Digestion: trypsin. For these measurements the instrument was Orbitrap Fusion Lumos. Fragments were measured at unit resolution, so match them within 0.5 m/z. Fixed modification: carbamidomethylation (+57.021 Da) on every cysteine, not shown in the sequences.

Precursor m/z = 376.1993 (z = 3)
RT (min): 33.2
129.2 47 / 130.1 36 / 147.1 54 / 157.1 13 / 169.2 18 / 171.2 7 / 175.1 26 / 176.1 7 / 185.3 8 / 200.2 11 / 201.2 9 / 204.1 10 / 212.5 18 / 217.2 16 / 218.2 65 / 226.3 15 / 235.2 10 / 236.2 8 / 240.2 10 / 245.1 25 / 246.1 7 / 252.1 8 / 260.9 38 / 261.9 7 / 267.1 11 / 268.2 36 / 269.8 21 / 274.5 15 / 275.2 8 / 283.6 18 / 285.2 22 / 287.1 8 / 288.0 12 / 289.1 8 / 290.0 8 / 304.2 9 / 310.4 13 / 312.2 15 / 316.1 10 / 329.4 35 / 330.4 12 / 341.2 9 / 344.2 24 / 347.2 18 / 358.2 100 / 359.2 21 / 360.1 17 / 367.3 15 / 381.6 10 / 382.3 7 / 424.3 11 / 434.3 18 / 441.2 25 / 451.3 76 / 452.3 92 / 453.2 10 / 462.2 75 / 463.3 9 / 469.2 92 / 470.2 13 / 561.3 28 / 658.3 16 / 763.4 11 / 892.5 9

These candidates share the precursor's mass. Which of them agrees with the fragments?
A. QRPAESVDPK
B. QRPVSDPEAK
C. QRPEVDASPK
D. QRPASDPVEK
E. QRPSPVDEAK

Answer E: QRPSPVDEAK. Ion types: b and y; matched: 5 for A, 5 for B, 4 for C, 5 for D and 12 for E.

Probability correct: 99%
Ions assigned:
m/z 129.2: y1-H2O
m/z 147.1: y1
m/z 218.2: y2
m/z 235.2: b4++
m/z 267.1: b2-H2O
m/z 268.2: b2-NH3
m/z 283.6: b5++
m/z 285.2: b2
m/z 347.2: y3
m/z 382.3: b3
m/z 441.2: a4
m/z 451.3: b4-H2O
m/z 452.3: b4-NH3
m/z 453.2: b4-NH3 iso1
m/z 462.2: y4
m/z 463.3: y4 iso1
m/z 469.2: b4
m/z 470.2: b4 iso1
m/z 561.3: y5
m/z 658.3: y6